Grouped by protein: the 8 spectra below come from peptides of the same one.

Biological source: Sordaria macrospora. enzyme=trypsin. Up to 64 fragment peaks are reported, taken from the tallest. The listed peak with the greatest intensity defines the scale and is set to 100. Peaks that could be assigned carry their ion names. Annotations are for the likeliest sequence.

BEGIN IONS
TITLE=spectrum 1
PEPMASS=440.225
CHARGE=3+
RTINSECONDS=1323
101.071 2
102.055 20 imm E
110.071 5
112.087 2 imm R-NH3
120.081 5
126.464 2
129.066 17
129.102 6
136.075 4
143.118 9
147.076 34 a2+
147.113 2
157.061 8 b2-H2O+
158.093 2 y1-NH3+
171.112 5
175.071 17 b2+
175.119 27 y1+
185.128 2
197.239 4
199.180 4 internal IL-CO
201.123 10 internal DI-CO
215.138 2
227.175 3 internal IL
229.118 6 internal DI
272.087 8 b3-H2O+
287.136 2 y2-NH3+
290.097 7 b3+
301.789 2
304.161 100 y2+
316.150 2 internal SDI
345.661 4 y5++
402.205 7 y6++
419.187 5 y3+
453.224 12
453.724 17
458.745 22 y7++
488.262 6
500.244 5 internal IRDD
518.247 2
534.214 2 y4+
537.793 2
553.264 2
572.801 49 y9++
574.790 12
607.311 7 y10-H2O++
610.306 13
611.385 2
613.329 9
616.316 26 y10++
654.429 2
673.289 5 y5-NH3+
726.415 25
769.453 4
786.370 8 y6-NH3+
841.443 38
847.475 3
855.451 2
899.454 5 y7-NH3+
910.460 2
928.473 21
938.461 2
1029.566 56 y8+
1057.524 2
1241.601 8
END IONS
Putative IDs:
#1 SSDILIRDDER [very strong]

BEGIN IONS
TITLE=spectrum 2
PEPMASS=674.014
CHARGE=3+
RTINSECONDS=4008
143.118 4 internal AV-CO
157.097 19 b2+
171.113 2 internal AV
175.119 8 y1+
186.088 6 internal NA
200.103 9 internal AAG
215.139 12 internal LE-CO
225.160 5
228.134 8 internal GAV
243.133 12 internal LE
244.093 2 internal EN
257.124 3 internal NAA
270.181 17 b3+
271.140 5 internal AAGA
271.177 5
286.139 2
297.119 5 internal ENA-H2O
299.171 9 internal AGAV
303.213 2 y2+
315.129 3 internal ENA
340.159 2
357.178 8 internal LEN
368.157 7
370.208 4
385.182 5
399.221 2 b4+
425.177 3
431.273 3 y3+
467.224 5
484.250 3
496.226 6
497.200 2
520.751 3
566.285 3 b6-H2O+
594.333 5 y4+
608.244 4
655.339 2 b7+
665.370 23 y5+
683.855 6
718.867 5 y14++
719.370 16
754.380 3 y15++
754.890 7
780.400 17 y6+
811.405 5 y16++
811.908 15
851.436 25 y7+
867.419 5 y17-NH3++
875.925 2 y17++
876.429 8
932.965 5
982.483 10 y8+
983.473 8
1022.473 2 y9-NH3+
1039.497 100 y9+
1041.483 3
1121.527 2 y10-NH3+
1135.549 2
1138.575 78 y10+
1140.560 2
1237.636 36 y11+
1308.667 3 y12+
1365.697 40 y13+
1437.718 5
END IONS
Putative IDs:
#1 GVLENAAGAVVGMADAYQKR [very strong]

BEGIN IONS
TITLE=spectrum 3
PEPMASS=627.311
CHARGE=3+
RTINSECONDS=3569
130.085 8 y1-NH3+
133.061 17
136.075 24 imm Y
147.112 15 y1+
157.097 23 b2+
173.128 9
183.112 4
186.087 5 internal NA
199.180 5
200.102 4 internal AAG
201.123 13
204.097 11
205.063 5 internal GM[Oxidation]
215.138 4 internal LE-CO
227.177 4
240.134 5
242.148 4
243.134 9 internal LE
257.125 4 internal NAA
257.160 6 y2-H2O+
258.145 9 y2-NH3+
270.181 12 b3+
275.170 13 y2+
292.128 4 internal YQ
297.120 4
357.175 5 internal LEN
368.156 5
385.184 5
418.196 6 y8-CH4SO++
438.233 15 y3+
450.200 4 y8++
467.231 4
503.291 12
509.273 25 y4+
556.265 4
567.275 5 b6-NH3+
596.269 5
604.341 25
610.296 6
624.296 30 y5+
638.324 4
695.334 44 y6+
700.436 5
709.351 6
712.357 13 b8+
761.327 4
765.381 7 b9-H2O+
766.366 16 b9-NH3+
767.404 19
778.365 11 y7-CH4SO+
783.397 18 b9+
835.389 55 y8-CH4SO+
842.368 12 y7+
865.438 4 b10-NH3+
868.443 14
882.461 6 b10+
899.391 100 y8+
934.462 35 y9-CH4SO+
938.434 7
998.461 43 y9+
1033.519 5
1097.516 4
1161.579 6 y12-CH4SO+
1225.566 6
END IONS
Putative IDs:
#1 GVLENAAGAVVGM[Oxidation]ADAYQK [very strong]

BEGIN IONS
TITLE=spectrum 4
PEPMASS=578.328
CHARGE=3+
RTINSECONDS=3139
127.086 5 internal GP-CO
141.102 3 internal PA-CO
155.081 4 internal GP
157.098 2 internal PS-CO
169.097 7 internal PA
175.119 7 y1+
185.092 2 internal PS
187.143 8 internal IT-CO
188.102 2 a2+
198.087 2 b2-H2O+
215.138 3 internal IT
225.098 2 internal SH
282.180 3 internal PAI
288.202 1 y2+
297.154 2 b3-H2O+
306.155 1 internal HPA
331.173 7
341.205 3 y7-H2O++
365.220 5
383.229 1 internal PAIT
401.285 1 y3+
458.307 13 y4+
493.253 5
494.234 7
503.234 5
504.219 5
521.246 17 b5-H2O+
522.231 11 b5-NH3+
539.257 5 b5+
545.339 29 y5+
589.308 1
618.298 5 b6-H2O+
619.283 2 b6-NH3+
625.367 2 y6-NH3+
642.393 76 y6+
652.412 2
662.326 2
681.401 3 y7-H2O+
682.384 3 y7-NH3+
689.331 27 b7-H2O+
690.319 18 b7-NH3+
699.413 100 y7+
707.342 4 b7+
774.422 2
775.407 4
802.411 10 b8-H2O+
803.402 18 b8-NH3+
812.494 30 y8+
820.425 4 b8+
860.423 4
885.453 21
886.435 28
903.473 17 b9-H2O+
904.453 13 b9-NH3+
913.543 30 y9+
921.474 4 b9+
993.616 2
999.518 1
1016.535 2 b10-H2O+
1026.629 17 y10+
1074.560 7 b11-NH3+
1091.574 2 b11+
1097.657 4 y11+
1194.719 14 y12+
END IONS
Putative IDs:
#1 QSVSHPAITLGPSGLLR [very strong]

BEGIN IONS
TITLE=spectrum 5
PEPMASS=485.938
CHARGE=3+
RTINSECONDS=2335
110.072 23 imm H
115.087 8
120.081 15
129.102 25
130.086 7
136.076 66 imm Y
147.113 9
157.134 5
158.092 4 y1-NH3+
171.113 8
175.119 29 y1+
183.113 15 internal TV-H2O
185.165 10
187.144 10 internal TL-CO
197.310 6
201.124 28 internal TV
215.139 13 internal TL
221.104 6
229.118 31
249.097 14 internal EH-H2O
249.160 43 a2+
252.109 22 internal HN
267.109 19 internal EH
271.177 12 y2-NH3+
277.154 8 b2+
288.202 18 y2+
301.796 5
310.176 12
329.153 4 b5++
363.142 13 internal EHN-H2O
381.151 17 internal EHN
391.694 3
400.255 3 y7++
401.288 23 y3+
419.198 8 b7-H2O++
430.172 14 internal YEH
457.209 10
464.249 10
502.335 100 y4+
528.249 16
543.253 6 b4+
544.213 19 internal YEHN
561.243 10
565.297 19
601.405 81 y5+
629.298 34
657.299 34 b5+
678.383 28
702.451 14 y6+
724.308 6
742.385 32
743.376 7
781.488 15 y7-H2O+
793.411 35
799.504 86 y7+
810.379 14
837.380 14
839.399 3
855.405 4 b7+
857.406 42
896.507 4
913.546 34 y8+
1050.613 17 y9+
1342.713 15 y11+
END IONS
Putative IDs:
#1 LYEHNPTVTLLR [very strong]

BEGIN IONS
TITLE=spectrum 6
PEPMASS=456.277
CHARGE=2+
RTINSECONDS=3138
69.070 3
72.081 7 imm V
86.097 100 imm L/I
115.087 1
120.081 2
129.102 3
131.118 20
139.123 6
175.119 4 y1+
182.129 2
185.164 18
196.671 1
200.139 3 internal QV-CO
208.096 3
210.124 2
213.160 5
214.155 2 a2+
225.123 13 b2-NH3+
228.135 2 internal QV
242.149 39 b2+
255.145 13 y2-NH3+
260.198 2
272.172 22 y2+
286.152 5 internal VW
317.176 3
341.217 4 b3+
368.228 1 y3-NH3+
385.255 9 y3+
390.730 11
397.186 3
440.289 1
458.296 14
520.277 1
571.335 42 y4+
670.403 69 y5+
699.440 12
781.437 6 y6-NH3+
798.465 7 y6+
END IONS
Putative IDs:
#1 IQVWIPR [very strong]

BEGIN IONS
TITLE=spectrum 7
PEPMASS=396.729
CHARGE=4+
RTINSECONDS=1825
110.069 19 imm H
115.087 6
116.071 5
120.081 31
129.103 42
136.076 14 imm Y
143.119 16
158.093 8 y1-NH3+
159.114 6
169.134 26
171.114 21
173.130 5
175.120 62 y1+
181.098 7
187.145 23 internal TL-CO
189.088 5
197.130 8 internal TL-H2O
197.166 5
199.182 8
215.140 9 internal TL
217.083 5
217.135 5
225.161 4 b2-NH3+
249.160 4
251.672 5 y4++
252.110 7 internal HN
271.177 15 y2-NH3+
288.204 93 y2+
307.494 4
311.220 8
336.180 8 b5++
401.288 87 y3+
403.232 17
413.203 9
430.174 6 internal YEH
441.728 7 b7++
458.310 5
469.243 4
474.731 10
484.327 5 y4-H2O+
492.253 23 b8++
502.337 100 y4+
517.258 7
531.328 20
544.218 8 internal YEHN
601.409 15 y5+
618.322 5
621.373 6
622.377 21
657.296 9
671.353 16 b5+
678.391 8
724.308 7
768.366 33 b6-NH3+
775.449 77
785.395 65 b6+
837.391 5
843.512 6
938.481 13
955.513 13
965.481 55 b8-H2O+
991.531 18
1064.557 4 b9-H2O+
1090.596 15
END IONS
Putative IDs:
#1 KLYEHNPTVTLLR [very strong]

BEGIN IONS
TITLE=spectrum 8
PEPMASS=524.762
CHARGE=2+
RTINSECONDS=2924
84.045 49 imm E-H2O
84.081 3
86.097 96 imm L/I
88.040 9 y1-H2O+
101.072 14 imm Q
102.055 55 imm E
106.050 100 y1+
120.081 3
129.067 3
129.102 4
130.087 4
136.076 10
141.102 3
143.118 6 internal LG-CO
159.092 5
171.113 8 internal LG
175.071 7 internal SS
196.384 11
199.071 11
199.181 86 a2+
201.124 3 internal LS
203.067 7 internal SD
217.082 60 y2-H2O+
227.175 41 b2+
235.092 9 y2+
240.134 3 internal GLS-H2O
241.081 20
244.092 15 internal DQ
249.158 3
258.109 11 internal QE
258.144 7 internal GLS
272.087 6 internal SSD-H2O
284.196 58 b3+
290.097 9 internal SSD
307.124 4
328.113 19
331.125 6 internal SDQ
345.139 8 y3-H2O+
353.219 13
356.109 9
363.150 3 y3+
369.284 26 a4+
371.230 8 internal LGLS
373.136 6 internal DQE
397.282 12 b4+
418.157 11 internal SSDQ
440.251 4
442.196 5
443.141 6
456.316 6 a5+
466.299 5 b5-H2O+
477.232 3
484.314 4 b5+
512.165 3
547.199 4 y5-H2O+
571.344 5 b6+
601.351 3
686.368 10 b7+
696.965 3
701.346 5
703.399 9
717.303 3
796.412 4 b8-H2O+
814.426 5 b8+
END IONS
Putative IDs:
#1 LLGLSSDQES [very strong]

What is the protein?
Uncharacterized protein (SMACR_01553, A0A8S9A366).

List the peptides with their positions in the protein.
QSVSHPAITLGPSGLLR (40-56), GVLENAAGAVVGMADAYQK (166-184), GVLENAAGAVVGMADAYQKR (166-185), KLYEHNPTVTLLR (320-332), LYEHNPTVTLLR (321-332), IQVWIPR (358-364), SSDILIRDDER (396-406), LLGLSSDQES (424-433).

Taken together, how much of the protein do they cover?
The peptides include 78 of the 433 residues of the protein (18%).